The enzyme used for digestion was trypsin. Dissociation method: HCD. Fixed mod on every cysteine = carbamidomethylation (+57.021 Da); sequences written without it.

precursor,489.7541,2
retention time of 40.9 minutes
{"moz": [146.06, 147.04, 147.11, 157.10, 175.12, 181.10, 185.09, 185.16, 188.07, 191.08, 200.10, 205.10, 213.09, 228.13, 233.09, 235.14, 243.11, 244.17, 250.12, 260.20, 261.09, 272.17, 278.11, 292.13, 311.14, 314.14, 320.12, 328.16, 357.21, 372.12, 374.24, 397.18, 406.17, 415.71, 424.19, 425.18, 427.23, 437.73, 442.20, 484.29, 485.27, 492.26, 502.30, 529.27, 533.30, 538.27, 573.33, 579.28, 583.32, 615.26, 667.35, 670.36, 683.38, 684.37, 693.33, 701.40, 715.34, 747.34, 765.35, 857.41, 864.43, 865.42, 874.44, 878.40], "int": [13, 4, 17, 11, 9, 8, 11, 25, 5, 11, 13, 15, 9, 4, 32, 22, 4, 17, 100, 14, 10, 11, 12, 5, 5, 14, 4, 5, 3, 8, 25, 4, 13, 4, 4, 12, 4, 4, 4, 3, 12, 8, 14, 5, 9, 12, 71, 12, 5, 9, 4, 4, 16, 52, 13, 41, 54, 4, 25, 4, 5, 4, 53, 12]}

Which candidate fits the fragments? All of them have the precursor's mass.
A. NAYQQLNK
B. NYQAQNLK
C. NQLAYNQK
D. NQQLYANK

Choice B (NYQAQNLK). The counts of b and y ions that match are 3 for A, 8 for B, 3 for C and 2 for D.

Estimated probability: 0.99
Identified fragments: 147.11 -> y_1+ +K | 260.20 -> y_2+ +L | 374.24 -> y_3+ +N | 502.30 -> y_4+ +Q | 573.33 -> y_5+ +A | 701.40 -> y_6+ +Q | 278.11 -> b_2+ +NY | 406.17 -> b_3+ +Q | 357.21 -> y_3-NH3+ | 484.29 -> y_4-H2O+ | 485.27 -> y_4-NH3+ | 684.37 -> y_6-NH3+ | 261.09 -> b_2-NH3+ | 250.12 -> a_2+ | 200.10 -> internal-QA | 228.13 -> internal-NL | 243.11 -> internal-QN | 292.13 -> internal-YQ | 314.14 -> internal-AQN | 328.16 -> internal-QAQ | 427.23 -> internal-AQNL